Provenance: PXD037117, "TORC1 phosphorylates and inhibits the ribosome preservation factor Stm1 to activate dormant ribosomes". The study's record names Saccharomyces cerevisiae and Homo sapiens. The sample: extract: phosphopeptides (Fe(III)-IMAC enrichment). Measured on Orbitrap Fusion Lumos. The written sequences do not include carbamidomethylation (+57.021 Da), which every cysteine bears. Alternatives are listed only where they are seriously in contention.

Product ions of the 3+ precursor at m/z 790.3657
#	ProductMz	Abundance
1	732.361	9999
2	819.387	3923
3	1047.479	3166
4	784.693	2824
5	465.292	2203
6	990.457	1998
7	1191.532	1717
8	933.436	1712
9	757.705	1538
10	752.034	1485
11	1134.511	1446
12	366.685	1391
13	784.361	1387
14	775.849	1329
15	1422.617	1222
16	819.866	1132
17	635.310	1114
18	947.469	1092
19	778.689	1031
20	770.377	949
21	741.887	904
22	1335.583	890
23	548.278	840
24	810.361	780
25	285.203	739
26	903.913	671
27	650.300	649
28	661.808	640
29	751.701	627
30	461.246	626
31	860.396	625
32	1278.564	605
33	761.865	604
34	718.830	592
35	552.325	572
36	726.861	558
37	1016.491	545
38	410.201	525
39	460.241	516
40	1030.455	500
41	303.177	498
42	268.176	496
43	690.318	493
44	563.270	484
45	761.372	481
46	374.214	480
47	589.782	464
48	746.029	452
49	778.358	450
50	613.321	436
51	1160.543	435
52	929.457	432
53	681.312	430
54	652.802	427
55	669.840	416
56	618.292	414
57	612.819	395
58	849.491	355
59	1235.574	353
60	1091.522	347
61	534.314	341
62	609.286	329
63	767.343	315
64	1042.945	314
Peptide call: KRPTS(+79.97)PSISGSGSGGNSPSSSAGAR
Confidence: moderate
Other candidates: KRPT(+79.97)SPSISGSGSGGNSPSSSAGAR (very weak)
Neutral mass: 2368.075 Da
Fragment ions for the first candidate: [(303.177, "y3"), (374.214, "y4"), (461.246, "y5"), (548.278, "y6"), (635.310, "y7"), (732.361, "y8"), (366.685, "y8++"), (819.387, "y9"), (410.201, "y9++"), (933.436, "y10"), (990.457, "y11"), (1047.479, "y12"), (1134.511, "y13"), (1191.532, "y14"), (1278.564, "y15"), (1335.583, "y16"), (1422.617, "y17"), (860.396, "y20++"), (1042.945, "y23++"), (285.203, "b2"), (650.300, "b5"), (947.469, "b8"), (1091.522, "b10"), (589.782, "b11++"), (1235.574, "b12"), (618.292, "b12++"), (661.808, "b13++"), (690.318, "b14++"), (718.830, "b15++"), (775.849, "b16++"), (1030.455, "y12-NH3"), (268.176, "b2-NH3"), (465.292, "b4-H2O"), (552.325, "b5-H3PO4"), (849.491, "b8-H3PO4"), (929.457, "b8-H2O"), (1016.491, "b9-H2O"), (1160.543, "b11-H2O"), (609.286, "b12-H2O++"), (612.819, "b13-H3PO4++"), (652.802, "b13-H2O++"), (681.312, "b14-H2O++"), (669.840, "b15-H3PO4++"), (726.861, "b16-H3PO4++"), (767.343, "b16-NH3++"), (770.377, "b17-H3PO4++"), (810.361, "b17-H2O++"), (757.705, "parent-H3PO4+++"), (784.361, "parent-H2O+++"), (784.693, "parent-NH3+++"), (613.321, "b13-H3PO4++ isotope")]